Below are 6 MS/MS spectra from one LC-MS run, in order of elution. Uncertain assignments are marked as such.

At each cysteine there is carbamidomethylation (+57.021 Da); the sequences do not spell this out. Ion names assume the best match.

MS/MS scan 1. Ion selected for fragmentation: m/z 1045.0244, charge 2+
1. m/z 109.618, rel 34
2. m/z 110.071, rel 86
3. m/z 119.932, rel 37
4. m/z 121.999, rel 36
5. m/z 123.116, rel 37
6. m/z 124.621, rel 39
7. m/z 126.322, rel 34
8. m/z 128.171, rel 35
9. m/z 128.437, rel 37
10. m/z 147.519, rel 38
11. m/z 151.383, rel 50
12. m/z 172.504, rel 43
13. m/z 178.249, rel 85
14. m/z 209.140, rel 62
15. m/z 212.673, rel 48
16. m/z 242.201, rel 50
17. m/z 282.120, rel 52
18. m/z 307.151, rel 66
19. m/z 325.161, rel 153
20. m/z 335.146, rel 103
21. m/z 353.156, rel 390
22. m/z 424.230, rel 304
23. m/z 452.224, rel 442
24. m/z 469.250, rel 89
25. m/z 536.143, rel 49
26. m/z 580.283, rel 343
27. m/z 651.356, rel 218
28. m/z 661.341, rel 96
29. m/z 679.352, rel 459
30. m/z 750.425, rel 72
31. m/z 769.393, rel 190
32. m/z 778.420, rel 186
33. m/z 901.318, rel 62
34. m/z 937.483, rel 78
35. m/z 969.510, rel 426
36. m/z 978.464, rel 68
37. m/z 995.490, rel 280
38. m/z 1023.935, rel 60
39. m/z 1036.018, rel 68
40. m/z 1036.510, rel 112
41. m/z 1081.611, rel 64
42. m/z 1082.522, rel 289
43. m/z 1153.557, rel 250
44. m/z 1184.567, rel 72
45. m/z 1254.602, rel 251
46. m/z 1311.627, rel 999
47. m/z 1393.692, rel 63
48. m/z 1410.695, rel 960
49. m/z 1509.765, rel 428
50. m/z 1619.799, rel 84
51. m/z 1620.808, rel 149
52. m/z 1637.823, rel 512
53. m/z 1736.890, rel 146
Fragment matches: 110.071 immonium H; 282.120 int. GSH; 325.161 a4; 335.146 b4-H2O; 353.156 b4; 424.230 a5; 452.224 b5; 580.283 b6; 651.356 a7; 661.341 b7-H2O; 679.352 b7; 750.425 a8; 769.393 y8; 778.420 b8; 937.483 y19++; 978.464 y10-NH3; 995.490 y10; 1036.018 p-H2O++; 1036.510 p-NH3++; 1082.522 y11; 1153.557 y12; 1254.602 y13; 1311.627 y14; 1410.695 y15; 1509.765 y16; 1619.799 y17-H2O; 1620.808 y17-NH3; 1637.823 y17; 1736.890 y18
Best hit: AGSHVQVVGTASPEGGAALN(-17.03)QR
Estimated confidence: low, 50%
Runners-up: AGSHVQVVGTASPEGGAALNQ(-17.03)R, very low, 15%
Same sequence; the site is what is uncertain.

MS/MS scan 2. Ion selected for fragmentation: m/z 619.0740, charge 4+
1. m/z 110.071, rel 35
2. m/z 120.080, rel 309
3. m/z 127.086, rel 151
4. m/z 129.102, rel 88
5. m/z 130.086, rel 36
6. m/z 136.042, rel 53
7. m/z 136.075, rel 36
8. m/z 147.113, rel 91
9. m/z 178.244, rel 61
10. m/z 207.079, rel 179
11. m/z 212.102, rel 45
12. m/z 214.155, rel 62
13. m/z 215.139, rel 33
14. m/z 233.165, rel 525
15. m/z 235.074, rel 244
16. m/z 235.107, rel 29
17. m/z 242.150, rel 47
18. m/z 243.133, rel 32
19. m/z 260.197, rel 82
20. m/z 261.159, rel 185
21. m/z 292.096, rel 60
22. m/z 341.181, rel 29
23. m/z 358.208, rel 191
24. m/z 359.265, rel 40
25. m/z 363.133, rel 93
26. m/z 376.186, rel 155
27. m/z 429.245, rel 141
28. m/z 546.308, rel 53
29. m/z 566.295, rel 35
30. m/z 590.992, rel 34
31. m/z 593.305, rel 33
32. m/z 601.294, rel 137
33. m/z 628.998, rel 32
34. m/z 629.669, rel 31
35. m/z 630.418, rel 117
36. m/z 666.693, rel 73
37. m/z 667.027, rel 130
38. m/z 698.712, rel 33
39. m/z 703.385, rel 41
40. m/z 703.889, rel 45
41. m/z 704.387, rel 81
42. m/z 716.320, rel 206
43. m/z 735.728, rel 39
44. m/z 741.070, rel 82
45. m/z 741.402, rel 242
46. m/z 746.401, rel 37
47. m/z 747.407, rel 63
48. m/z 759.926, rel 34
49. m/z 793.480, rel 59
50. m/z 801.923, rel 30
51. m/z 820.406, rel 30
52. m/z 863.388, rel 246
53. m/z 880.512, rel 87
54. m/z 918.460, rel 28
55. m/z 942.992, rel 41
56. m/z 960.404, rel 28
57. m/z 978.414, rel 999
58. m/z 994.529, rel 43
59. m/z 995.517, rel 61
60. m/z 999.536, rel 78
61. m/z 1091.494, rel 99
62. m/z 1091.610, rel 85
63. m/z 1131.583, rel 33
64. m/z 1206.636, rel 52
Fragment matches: 110.071 immonium H; 129.102 y1-H2O; 130.086 y1-NH3; 136.075 immonium Y; 147.113 y1; 207.079 a2; 235.074 b2; 260.197 y2; 341.181 int. KDP; 359.265 y3; 363.133 b3; 546.308 y10++; 628.998 y17+++; 630.418 y6; 666.693 y18+++; 667.027 y18+++ 13C; 703.385 y13++; 703.889 y13++ 13C; 704.387 y19+++; 759.926 y14++; 793.480 y7; 880.512 y8; 942.992 y17++; 999.536 y18++; 1091.610 y10; 1206.636 y11
Best hit: AM(+31.99)QIIDNHLAKDPNSYSALVLK
Estimated confidence: fairly high, 85%
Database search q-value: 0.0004

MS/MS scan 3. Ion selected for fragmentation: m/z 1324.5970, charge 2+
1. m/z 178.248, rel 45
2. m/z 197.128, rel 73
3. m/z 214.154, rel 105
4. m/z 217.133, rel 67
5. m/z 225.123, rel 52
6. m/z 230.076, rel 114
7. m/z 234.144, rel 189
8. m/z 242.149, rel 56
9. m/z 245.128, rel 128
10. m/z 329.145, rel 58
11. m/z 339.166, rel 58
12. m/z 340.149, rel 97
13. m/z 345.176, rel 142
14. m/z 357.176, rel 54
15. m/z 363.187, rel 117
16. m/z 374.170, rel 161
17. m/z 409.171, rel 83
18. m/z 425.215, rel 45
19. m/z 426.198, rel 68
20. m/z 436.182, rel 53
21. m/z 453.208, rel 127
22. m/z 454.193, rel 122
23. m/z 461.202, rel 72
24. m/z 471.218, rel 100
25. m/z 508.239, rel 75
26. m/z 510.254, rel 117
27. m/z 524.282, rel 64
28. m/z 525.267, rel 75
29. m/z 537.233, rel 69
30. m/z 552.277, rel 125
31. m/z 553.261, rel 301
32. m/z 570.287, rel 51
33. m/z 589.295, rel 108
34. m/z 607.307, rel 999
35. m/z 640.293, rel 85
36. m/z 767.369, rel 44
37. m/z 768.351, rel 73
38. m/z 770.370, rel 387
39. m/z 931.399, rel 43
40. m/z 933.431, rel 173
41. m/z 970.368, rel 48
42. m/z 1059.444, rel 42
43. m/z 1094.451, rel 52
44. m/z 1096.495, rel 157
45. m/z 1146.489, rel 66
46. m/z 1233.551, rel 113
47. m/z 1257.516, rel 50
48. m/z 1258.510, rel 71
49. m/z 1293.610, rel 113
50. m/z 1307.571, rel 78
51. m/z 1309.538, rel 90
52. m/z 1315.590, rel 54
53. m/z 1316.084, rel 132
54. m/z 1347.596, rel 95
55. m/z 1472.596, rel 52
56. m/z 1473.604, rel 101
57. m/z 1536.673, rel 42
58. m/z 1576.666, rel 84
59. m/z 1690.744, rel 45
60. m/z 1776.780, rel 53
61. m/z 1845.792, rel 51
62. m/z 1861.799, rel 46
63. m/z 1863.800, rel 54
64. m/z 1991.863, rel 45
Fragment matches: 214.154 a2; 217.133 int. PF-CO; 225.123 b2-NH3; 230.076 int. N(+0.98)N; 234.144 y2; 242.149 b2; 245.128 int. PF; 329.145 int. N(+0.98)NV; 339.166 b3-H2O; 340.149 b3-NH3; 345.176 y3-H2O; 357.176 b3; 363.187 y3; 374.170 int. PFE; 453.208 b4-H2O; 454.193 b4-NH3; 461.202 int. PFES; 471.218 b4; 510.254 y4; 537.233 int. YPFE; 552.277 b5-H2O; 553.261 b5-NH3; 570.287 b5; 589.295 y5-H2O; 607.307 y5; 640.293 b6-NH3; 767.369 b8-H2O; 768.351 b8-NH3; 770.370 y6; 931.399 b17-NH3++; 933.431 y7; 1096.495 y8; 1233.551 y9; 1315.590 p-H2O++; 1316.084 p-NH3++; 1347.596 y10; 1576.666 y12; 1776.780 y14; 1845.792 y15-H2O; 1861.799 b17-NH3; 1863.800 y15; 1991.863 y17
Best hit: QLN(+0.98)NVSGASSLNDNHYYYPFESK
Estimated confidence: fairly high, 95%
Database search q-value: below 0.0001

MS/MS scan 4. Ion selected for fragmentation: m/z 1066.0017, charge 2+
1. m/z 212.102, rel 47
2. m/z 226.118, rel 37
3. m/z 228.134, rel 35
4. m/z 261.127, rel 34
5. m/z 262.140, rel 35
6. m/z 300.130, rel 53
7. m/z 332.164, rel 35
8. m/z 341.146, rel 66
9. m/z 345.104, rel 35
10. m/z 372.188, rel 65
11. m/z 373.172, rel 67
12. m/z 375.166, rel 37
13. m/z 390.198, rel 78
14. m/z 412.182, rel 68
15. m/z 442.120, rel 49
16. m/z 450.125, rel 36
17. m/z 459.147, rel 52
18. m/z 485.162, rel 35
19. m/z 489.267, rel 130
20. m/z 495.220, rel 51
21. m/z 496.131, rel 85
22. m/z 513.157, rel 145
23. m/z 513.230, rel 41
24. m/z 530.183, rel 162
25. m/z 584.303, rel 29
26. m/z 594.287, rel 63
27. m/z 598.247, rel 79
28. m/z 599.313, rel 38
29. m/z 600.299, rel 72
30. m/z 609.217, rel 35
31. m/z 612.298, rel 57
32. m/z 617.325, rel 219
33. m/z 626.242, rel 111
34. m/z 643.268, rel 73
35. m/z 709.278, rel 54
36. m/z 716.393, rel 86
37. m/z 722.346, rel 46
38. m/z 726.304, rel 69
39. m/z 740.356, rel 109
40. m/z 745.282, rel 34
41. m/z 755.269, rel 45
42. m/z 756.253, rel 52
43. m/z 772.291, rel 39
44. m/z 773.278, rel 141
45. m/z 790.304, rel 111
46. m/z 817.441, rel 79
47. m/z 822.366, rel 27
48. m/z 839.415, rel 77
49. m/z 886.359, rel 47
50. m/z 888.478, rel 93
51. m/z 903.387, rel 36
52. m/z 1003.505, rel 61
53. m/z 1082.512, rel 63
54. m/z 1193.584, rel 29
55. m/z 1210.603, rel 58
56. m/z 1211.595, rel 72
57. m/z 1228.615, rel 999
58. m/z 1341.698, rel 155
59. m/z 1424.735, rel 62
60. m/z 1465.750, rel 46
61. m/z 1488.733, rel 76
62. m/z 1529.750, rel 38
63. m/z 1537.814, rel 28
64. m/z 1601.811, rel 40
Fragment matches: 226.118 int. PQ; 228.134 int. VQ; 261.127 int. LM(+15.99); 262.140 y2; 332.164 int. ALM(+15.99); 341.146 int. PQD; 345.104 b3; 372.188 y3-H2O; 373.172 y3-NH3; 390.198 y3; 412.182 int. PQDA; 442.120 b4-NH3; 459.147 b4; 489.267 y4; 513.157 b5-NH3; 513.230 int. PQDAT; 530.183 b5; 599.313 y5-H2O; 600.299 y5-NH3; 612.298 int. PQDATV; 617.325 y5; 626.242 b6-NH3; 643.268 b6; 716.393 y6; 726.304 b7-CH4SO; 772.291 b7-H2O; 773.278 b7-NH3; 790.304 b7; 817.441 y7; 886.359 b8-NH3; 888.478 y8; 903.387 b8; 1003.505 y9; 1210.603 y11-H2O; 1211.595 y11-NH3; 1228.615 y11; 1341.698 y12; 1424.735 y13-CH4SO; 1488.733 y13; 1537.814 y14-CH4SO; 1601.811 y14
Best hit: NDN(+0.98)NALM(+15.99)IPQDATVQVQDK
Estimated confidence: medium, 75%
Runners-up: N(+0.98)DNNALM(+15.99)IPQDATVQVQDK, very low, 20%
Same sequence; the site is what is uncertain.

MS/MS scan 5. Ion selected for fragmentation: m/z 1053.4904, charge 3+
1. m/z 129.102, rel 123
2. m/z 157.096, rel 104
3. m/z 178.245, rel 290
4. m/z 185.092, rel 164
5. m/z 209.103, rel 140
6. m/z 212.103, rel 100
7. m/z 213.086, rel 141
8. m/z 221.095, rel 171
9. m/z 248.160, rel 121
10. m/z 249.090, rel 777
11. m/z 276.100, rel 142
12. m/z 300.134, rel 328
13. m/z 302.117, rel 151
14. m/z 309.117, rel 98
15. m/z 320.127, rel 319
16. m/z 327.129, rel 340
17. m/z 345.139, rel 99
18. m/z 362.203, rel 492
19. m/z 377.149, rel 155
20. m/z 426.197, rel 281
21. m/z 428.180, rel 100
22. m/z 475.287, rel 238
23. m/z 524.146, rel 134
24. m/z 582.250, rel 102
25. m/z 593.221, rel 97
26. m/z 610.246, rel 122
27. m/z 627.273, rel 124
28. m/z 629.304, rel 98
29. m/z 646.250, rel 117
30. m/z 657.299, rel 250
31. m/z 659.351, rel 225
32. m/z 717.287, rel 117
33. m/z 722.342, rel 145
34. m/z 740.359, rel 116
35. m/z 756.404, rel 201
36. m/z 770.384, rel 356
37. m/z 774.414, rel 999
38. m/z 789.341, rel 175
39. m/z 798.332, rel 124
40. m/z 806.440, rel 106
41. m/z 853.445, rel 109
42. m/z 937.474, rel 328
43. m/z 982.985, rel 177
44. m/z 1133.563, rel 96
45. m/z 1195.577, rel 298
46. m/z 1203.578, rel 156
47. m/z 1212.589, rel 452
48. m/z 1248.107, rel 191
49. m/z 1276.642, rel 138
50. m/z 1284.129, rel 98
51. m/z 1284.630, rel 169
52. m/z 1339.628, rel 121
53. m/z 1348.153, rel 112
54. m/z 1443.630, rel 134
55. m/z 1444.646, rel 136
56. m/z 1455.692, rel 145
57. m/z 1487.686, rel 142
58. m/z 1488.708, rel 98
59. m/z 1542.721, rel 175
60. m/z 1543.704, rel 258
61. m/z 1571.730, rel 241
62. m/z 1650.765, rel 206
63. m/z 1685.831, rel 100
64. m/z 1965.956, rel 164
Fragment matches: 129.102 y1-H2O; 185.092 b2-CH4SO; 213.086 int. PD; 221.095 a2; 248.160 y2; 249.090 b2; 300.134 int. PW(+15.99); 302.117 b3-H2O; 320.127 b3; 345.139 int. AGSE; 362.203 y3; 377.149 b4; 426.197 int. PDVN; 475.287 y4; 593.221 b6; 627.273 int. PDVNNS; 646.250 b7-H2O; 659.351 y5-H2O; 717.287 b8-H2O; 756.404 y6-H2O; 774.414 y6; 937.474 y7; 1195.577 y9-H2O; 1203.578 y20-H2O++; 1212.589 y20++; 1248.107 y21++; 1339.628 y23-NH3++; 1348.153 y23++; 1443.630 y11; 1455.692 y26++; 1571.730 y12
Best hit: M(+15.99)TAGSEAAPDVNNSLIKDDFEYPW(+15.99)INTK
Estimated confidence: medium, 65%
Runners-up: M(+15.99)TAGSEAAPDVNNSLIKDDFEYP(+15.99)WINTK, very low, 5%
Same sequence; the site is what is uncertain.

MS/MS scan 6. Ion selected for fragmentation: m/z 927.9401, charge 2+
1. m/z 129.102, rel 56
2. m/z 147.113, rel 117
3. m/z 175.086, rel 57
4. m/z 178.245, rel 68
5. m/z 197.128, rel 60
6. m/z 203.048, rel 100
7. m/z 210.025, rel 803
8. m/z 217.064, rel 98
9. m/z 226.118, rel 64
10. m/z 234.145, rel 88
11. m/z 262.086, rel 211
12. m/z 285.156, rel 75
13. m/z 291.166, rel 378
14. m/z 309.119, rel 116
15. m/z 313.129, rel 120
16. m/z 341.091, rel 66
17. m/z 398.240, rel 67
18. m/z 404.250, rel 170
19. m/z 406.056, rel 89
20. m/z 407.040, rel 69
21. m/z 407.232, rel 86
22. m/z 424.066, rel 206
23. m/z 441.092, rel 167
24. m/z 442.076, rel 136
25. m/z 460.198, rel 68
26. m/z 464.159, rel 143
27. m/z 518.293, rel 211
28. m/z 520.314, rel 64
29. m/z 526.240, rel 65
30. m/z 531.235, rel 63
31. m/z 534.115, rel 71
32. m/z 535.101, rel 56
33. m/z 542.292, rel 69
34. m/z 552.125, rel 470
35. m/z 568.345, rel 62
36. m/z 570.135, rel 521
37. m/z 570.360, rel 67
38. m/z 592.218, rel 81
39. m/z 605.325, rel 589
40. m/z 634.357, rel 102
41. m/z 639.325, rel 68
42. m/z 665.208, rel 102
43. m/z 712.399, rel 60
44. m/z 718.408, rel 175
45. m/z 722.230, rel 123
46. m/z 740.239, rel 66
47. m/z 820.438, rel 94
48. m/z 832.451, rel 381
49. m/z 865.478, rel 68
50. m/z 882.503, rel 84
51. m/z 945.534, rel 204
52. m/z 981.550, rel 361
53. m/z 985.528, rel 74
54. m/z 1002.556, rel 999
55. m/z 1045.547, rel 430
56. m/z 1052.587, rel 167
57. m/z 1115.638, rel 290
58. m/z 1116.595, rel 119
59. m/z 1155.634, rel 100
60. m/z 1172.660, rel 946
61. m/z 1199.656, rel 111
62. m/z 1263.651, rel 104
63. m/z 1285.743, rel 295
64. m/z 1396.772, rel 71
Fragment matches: 129.102 y1-H2O; 147.113 y1; 407.232 y3; 464.159 b3; 520.314 y4; 570.360 y5-CH4SO; 592.218 b4; 634.357 y5; 820.438 y6; 981.550 y8-CH4SO; 1045.547 y8; 1052.587 y9-CH4SO; 1116.595 y9; 1199.656 y10-CH4SO; 1263.651 y10
Best hit: MNW(+31.99)QFAPQWNLM(+15.99)LK
Estimated confidence: very low, 35%

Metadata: The sample derives from Prevotella intermedia ATCC 25611 = DSM 20706. Sample details: strain: ATCC 25611. Cleavage enzyme: trypsin. The peptides were measured on Orbitrap Fusion Lumos.